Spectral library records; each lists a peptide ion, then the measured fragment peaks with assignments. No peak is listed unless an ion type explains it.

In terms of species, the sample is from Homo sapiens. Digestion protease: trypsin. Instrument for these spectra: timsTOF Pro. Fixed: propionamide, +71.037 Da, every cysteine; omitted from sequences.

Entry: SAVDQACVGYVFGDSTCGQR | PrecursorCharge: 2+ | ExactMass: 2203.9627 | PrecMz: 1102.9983
343.1624 (707) [internal VDQ]
360.1991 (1450) [y3+]
489.1735 (768) [internal DQAC]
501.2354 (1625) [b5+]
534.2478 (1994) [y4+]
554.2582 (1276) [b6-H2O+]
572.2687 (4984) [b6+]
635.2988 (1868) [y5+]
722.3253 (4589) [y6+]
728.3049 (1165) [b7-H2O+]
729.2990 (1961) [b7-NH3+]
746.3176 (2855) [b7+]
817.3834 (755) [a8+]
827.3711 (1612) [b8-H2O+]
837.3547 (1255) [y7+]
845.3804 (5152) [b8+]
894.3717 (5057) [y8+]
902.4000 (1141) [b9+]
1041.4449 (9999) [y9+]
1065.4790 (1462) [b10+]
1093.9844 (1276) [precursor-H2O++]
1094.4906 (2490) [precursor-NH3++]
1140.5123 (5273) [y10+]
1164.5303 (3700) [b11+]
1303.5515 (1133) [y11+]
1311.6035 (1446) [b12+]
1360.5925 (4935) [y12+]
1361.5958 (5867) [y12+ isotope]
1459.6595 (702) [y13+]
1460.6754 (812) [y13+ isotope]
//
Reliability: 0.99

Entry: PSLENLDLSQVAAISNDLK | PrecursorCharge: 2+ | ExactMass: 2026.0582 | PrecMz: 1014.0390
260.1971 (1543) [y2+]
427.2260 (1777) [b4+]
457.2454 (1492) [y9-NH3++]
541.2648 (2599) [b5+]
576.2969 (9999) [y5+]
626.3479 (1526) [a6+]
637.3135 (2154) [b6-NH3+]
654.3462 (5765) [b6+]
671.3616 (1358) [y6-H2O+]
689.3854 (3344) [y6+]
760.4142 (2707) [y7+]
769.3754 (6729) [b7+]
831.4548 (7301) [y8+]
864.4502 (2439) [b8-H2O+]
865.4251 (1718) [b8-NH3+]
930.5247 (4441) [y9+]
969.4942 (2808) [b9+]
1005.0276 (1743) [precursor-H2O++]
1005.5295 (3529) [precursor-NH3++]
1058.5846 (1811) [y10+]
1145.6149 (6891) [y11+]
1196.6173 (1877) [b11+]
1258.7126 (3569) [y12+]
1373.7227 (3209) [y13+]
//
Reliability: 0.99

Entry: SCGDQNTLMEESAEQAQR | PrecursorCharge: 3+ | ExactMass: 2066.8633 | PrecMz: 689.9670
233.0950 (710) [internal ME-CO]
259.0924 (1380) [internal EE]
261.0894 (801) [internal ME]
262.0848 (855) [b2+]
374.2143 (2695) [y3+]
390.1335 (686) [internal MEE]
477.1614 (789) [internal MEES]
502.2772 (4404) [y4+]
562.1887 (1367) [b5+]
613.3041 (669) [y5-H2O+]
614.2914 (892) [y5-NH3+]
631.3162 (5468) [y5+]
659.2116 (1537) [b6-NH3+]
676.2369 (2389) [b6+]
702.3524 (6625) [y6+]
759.2743 (1474) [b7-H2O+]
760.2643 (1471) [b7-NH3+]
777.2849 (3562) [b7+]
789.3860 (9999) [y7+]
862.3666 (1178) [a8+]
872.3605 (1950) [b8-H2O+]
873.3470 (2261) [b8-NH3+]
890.3664 (2949) [b8+]
900.4180 (1000) [y8-H2O+]
918.4254 (3471) [y8+]
1004.3815 (1124) [b9-NH3+]
1021.4056 (1959) [b9+]
1047.4680 (3769) [y9+]
1178.5116 (5468) [y10+]
//
Reliability: 0.99